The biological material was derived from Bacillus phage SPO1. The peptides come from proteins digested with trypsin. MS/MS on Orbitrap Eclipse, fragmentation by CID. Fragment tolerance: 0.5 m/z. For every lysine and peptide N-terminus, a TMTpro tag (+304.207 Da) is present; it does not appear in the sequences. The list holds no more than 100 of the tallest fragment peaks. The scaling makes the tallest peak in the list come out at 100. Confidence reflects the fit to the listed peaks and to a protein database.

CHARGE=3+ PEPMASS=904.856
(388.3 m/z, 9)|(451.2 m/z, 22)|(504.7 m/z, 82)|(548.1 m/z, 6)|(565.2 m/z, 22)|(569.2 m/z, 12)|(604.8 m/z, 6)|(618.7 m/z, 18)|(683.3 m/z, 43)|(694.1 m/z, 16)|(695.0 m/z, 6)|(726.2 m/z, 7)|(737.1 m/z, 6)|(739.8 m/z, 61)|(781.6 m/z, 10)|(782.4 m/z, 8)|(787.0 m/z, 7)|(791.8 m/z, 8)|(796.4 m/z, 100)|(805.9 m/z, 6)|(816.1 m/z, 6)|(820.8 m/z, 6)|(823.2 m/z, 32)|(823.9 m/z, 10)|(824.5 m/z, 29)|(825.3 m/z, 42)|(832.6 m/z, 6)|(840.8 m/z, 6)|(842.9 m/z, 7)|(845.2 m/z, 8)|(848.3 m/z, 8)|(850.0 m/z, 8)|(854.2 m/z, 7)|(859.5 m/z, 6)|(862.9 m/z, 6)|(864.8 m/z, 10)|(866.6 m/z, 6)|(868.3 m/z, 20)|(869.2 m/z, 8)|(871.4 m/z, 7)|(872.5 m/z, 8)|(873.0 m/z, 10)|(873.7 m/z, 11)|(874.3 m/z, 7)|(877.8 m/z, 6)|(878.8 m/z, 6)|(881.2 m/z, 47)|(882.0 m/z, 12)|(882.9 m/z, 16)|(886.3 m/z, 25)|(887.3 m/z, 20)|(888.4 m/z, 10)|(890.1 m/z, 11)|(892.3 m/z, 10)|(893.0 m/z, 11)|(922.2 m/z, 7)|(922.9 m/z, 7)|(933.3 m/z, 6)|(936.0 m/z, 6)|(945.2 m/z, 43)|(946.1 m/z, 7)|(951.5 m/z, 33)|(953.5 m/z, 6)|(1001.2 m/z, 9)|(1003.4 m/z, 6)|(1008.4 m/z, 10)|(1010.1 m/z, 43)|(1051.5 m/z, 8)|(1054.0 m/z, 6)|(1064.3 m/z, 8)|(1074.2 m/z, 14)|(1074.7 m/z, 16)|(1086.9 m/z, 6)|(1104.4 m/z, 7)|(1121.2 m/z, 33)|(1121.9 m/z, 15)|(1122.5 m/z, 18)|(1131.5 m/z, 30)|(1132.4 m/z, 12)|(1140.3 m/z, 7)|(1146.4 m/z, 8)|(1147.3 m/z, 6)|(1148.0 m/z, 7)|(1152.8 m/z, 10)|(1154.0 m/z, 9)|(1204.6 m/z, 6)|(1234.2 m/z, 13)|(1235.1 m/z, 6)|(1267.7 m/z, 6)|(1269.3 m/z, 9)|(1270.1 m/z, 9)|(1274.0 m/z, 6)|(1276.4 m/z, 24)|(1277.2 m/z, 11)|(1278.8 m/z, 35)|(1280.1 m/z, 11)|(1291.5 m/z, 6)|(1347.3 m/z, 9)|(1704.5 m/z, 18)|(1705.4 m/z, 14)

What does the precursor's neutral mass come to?
2711.546 Da, found by subtracting 1.00728 from the m/z and multiplying the difference by 3.

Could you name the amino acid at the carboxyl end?
Lysine, symbol K.

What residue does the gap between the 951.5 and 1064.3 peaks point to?
The peaks are 112.8 apart, matching leucine or isoleucine (L/I) with residue mass 113.1.

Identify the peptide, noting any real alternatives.
KVGDEVEIIGLQEENK
Estimated confidence: 0.99
Next best: none

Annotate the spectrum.
mz,ion
451.2,y1
504.7,b4++
548.1,y2-NH3
565.2,y2
569.2,b5++
618.7,b6++
683.3,b7++
694.1,y3
695.0,y3 M+1
739.8,b8++
796.4,b9++
823.2,y4
825.3,b10++
881.2,b11++
933.3,y5-H2O
945.2,b12++
951.5,y5
1008.4,b4
1010.1,b13++
1064.3,y6
1074.7,b14++
1104.4,y7-NH3
1121.2,y7
1122.5,b15-H2O++
1131.5,b15++